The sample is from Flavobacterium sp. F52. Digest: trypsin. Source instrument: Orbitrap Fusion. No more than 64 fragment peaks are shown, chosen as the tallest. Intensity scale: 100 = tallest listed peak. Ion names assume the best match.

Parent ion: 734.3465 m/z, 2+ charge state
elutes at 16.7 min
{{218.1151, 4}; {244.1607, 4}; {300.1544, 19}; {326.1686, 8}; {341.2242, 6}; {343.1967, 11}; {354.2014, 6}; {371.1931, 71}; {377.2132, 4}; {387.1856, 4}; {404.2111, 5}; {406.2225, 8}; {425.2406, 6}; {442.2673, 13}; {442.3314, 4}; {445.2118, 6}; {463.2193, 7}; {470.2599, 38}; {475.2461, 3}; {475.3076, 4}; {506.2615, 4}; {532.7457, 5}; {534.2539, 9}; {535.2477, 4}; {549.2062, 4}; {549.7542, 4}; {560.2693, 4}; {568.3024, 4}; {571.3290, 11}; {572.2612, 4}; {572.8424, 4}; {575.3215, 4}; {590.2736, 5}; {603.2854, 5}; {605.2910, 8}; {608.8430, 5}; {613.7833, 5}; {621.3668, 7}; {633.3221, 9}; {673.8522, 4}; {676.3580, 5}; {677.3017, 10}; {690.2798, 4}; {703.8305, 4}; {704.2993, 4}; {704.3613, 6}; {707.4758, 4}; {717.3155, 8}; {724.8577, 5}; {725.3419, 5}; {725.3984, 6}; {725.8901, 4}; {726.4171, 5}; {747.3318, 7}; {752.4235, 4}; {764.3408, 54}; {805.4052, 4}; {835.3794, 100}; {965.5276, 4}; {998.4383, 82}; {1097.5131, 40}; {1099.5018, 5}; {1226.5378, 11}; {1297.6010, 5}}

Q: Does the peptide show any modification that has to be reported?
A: No, none.

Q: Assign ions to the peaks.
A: 677.3017 is y6 | 764.3408 is y7 +S | 835.3794 is y8 +A | 998.4383 is y9 +Y | 1097.5131 is y10 +V | 1226.5378 is y11 +E | 613.7833 is y11(2+) | 1297.6010 is y12 +A | 371.1931 is b4 | 470.2599 is b5 +V | 633.3221 is b6 +Y | 704.3613 is b7 +A | 343.1967 is a4 | 442.2673 is a5 | 725.3419 is p-18(2+) | 300.1544 is VAE internal | 463.2193 is AEVY internal

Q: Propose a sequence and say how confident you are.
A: AVAEVYASTDANEK (99%)

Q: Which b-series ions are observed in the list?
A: b4, b5, b6 and b7.

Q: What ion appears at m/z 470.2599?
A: That peak, m/z 470.2599, is b5: the first 5 residues (AVAEV), charge 1+.